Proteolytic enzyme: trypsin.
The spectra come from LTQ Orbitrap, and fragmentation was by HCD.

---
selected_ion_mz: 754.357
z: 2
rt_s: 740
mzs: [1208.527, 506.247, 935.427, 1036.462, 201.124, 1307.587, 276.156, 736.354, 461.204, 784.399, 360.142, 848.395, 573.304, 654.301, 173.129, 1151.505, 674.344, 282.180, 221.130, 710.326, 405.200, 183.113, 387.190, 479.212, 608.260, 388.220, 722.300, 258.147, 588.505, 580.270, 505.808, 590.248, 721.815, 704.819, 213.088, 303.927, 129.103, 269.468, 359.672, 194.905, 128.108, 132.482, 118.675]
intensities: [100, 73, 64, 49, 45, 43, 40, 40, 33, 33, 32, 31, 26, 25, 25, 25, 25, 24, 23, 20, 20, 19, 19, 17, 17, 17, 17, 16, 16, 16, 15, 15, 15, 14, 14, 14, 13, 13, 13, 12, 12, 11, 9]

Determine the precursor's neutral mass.
1506.699 Da, which is the difference m/z − 1.00728 multiplied by 2.

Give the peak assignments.
y12 at 1208.53, b9 at 935.43, y10 at 1036.46, b2 at 201.12, y13 at 1307.59, y8 at 848.40, y6 at 573.30, y13 2+ at 654.30, a2 at 173.13, y11 at 1151.51, y7 at 674.34, b3-H2O at 282.18, b2-H2O at 183.11, y4 at 388.22, TVG internal at 258.15, y14 2+ at 704.82, y1-H2O at 129.10

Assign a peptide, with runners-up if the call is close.
#1 VTVGDTSC(+71.04)TGQGPSK, fairly confident, 90%

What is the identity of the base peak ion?
The peak at m/z 1208.527 is y12: the last 12 residues (GDTSCTGQGPSK), charge 1+.

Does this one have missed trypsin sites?
No missed cleavages.

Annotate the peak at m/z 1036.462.
The ion observed at m/z 1036.462 is y10. It represents the last 10 residues (TSCTGQGPSK), charge 1+.